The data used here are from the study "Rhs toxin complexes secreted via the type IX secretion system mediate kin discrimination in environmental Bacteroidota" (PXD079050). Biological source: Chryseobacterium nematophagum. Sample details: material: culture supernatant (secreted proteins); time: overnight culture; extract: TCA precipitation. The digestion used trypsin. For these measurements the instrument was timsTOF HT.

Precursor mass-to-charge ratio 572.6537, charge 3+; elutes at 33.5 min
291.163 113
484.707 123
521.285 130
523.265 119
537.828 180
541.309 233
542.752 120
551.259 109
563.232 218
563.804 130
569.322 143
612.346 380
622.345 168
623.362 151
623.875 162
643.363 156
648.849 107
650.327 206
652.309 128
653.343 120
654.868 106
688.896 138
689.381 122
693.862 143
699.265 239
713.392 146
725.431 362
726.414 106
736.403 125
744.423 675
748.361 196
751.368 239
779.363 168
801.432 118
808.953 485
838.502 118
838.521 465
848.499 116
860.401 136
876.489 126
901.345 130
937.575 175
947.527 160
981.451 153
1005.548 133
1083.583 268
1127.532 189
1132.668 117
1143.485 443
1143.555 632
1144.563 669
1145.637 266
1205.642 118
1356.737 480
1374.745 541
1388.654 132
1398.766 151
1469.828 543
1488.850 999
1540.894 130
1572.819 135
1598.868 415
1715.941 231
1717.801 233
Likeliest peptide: VELENGHVLIAHISGK (near certain, 99%)
Modified residues: none
Theoretical neutral mass: 1714.9366 Da
Explained intensity: 40%
Organism: Chryseobacterium nematophagum
Ion assignments: 291.163: y3; 537.828: y10^2; 541.309: y5; 612.346: y6; 623.362: y12^2; 713.392: b13^2; 725.431: y7; 744.423: y14^2; 751.368: a7; 779.363: b7; 808.953: y15^2; 838.521: y8; 937.575: y9; 1356.737: y13-H2O; 1374.745: y13; 1469.828: y14-H2O; 1598.868: y15-H2O; 1715.941: parent